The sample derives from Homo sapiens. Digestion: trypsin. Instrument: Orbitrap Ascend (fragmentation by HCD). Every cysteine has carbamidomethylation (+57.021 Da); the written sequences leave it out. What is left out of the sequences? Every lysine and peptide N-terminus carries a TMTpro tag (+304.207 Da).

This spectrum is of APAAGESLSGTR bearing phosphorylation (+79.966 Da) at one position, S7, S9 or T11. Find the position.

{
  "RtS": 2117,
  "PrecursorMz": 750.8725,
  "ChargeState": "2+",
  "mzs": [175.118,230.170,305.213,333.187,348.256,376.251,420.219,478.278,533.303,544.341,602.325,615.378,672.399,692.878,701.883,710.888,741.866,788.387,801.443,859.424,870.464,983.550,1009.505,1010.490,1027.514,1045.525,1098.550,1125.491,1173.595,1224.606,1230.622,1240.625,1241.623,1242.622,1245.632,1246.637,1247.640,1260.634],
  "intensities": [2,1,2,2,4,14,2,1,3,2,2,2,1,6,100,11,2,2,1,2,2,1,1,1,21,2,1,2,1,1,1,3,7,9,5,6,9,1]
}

y4 at 420.219 and y5 at 533.303 will fit S7 but will not fit S9. The evidence from y3 at 333.187, y4 at 420.219 and y5 at 533.303 fits S7 and not T11. Localized to S7: APAAGES(ph)LSGTR.

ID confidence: 99%
Annotation: prec-98^2 at 701.883; y11-98 at 1027.514; b1 at 376.251; a1 at 348.256; y5 at 533.303; whole tag at 305.213; y1 at 175.118; y9-98 at 859.424; b4 at 615.378; b3 at 544.341; b7-98 at 870.464; y8-98 at 788.387; y11 at 1125.491; y4 at 420.219; prec-18^2 at 741.866; y6-98 at 602.325; y3 at 333.187; b8-98 at 983.550; b6 at 801.443; b5 at 672.399